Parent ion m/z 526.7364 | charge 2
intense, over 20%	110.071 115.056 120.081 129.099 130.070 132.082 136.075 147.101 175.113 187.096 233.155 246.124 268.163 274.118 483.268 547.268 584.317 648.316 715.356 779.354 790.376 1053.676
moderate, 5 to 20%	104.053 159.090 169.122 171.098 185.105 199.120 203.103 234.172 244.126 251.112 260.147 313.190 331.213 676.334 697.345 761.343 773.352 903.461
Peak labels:
m/z 547.268: y5
m/z 648.316: y6 +T
m/z 779.354: y7 +M
m/z 274.118: b2 +SW
m/z 483.268: y5-CH4SO
m/z 584.317: y6-CH4SO
m/z 715.356: y7-CH4SO
m/z 761.343: y7-H2O
m/z 246.124: a2
m/z 104.053: imm. M
m/z 159.090: imm. W
Match: SWMTPM[+15.9949]GAR
P(correct): 0.90
Could also be: none in contention
Modifications: oxidation on M6 | Elemental formula: C44H69N13O13S2 | Monoisotopic mass: 1051.4579 Da | Precursor error: +0.3 ppm | Matched intensity: 37% | Backbone bonds with an ion: 3 of 8 | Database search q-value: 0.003 | Precursor neutral mass: 1051.458 Da | Order not shown by the fragments: S1-W2, P5-R9

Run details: The digesting enzyme was trypsin.